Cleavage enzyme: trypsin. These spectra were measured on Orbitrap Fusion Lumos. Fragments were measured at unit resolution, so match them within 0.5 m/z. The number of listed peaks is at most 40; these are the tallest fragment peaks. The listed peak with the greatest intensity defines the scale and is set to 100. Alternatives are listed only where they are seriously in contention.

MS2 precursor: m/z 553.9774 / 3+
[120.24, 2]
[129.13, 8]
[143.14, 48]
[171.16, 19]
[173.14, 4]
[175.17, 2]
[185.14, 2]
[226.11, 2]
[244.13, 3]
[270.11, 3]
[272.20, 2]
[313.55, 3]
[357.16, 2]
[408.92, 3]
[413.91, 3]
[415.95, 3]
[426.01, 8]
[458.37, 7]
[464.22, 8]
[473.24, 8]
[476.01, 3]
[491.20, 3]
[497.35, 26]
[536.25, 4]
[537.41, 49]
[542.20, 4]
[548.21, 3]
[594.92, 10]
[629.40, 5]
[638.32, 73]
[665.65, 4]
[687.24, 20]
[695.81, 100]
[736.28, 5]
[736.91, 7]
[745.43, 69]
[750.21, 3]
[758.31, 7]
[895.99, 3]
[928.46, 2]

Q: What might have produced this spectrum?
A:
1. GLVDSDKGISLRFPR (prob. 99%)

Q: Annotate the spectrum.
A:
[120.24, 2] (immonium F)
[129.13, 8] (none)
[143.14, 48] (a2)
[171.16, 19] (b2)
[173.14, 4] (none)
[175.17, 2] (y1)
[185.14, 2] (none)
[226.11, 2] (none)
[244.13, 3] (none)
[270.11, 3] (b3)
[272.20, 2] (y2)
[313.55, 3] (none)
[357.16, 2] (none)
[408.92, 3] (none)
[413.91, 3] (none)
[415.95, 3] (none)
[426.01, 8] (y11^3+)
[458.37, 7] (none)
[464.22, 8] (none)
[473.24, 8] (y8^2+)
[476.01, 3] (none)
[491.20, 3] (none)
[497.35, 26] (y13^3+)
[536.25, 4] (none)
[537.41, 49] (y9^2+)
[542.20, 4] (none)
[548.21, 3] (parent-18^3+)
[594.92, 10] (y10^2+)
[629.40, 5] (none)
[638.32, 73] (y11^2+)
[665.65, 4] (none)
[687.24, 20] (none)
[695.81, 100] (y12^2+)
[736.28, 5] (none)
[736.91, 7] (none)
[745.43, 69] (y13^2+)
[750.21, 3] (none)
[758.31, 7] (none)
[895.99, 3] (none)
[928.46, 2] (none)

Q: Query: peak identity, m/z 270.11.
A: You are looking at b3 at m/z 270.11, which corresponds to the first 3 residues (GLV), charge 1+.